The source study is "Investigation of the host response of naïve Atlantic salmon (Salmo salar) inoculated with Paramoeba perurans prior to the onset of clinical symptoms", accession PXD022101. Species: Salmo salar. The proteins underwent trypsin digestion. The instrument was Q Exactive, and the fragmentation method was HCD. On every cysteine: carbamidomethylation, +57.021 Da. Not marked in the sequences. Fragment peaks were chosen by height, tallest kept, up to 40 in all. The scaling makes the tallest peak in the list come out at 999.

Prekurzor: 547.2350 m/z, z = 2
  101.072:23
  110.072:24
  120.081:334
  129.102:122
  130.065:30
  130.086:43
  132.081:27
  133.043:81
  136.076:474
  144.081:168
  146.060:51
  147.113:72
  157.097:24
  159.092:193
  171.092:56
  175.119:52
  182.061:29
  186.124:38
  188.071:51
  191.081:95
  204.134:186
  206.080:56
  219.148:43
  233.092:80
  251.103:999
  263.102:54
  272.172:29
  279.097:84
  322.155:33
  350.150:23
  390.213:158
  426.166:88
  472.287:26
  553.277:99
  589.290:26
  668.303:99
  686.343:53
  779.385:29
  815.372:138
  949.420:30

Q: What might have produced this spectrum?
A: DYFDYWGK (confidence 0.99)

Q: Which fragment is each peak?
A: 251.103 is a(2), 136.076 is imm(Y), 120.081 is imm(F), 159.092 is imm(W), 204.134 is y(2), 390.213 is y(3), 815.372 is y(6), 129.102 is y(1)-18, 668.303 is y(5), 553.277 is y(4), 426.166 is b(3), 279.097 is b(2), 147.113 is y(1), 263.102 is int(FD), 130.086 is y(1)-17, 186.124 is y(2)-18, 322.155 is int(YW-28), 350.150 is int(YW)

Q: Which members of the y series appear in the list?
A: y1, y2, y3, y4, y5 and y6.